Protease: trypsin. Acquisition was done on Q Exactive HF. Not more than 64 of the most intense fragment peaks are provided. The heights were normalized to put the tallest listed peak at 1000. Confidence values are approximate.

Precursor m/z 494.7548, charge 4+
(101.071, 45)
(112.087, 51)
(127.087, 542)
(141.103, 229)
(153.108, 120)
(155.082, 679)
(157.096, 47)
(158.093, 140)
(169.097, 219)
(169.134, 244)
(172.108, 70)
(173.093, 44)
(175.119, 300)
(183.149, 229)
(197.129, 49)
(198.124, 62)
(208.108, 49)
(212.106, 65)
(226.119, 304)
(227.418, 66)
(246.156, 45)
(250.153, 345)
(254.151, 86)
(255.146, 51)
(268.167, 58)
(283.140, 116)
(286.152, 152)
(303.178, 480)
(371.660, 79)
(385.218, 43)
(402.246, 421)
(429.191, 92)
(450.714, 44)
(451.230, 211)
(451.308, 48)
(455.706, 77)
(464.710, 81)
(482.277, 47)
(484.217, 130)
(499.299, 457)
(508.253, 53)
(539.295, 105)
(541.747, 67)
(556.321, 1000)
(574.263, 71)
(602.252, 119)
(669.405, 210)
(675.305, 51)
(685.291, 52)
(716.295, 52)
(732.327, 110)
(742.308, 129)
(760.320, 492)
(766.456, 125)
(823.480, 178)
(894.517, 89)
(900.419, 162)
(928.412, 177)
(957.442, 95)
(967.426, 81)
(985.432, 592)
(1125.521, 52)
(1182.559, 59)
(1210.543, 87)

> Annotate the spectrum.
imm. R-NH3 112.09
internal GP-CO 127.09
internal PA-CO 141.10
internal GP 155.08
internal VG 157.10
y1-NH3 158.09
internal PA 169.10
internal PV-CO 169.13
y1 175.12
internal PV 197.13
internal GPA 226.12
y2 246.16
y5^2 250.15
internal GPV 254.15
internal GPI 268.17
internal GPAG 283.14
y3-NH3 286.15
y3 303.18
b8-H2O^2 371.66
y4-NH3 385.22
y4 402.25
b9^2 429.19
internal PAGPAG 451.23
b10-H2O^2 455.71
b10^2 464.71
y5-NH3 482.28
b11-H2O^2 484.22
y5 499.30
y6-NH3 539.30
b12^2 541.75
y6 556.32
b6 602.25
y7 669.41
b7-H2O 685.29
a8 732.33
b8-H2O 742.31
b8 760.32
y8 766.46
y9 823.48
y10 894.52
a10 900.42
b10 928.41
a11 957.44
b11-H2O 967.43
b11 985.43
b14 1210.54

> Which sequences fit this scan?
SGDRGETGPAGPAGPIGPVGAR (99%)

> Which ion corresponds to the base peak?
The m/z 556.321 peak is y6, meaning the last 6 residues (GPVGAR), charge 1+.

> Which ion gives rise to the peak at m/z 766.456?
Identity of m/z 766.456: y8 - the last 8 residues (PIGPVGAR), charge 1+.

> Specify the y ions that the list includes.
y1, y2, y3, y4, y5, y6, y7, y8, y9 and y10.

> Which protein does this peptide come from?
Collagen type I alpha 1 chain (COL1A1, A0A452FHU9), residues 1062 to 1083.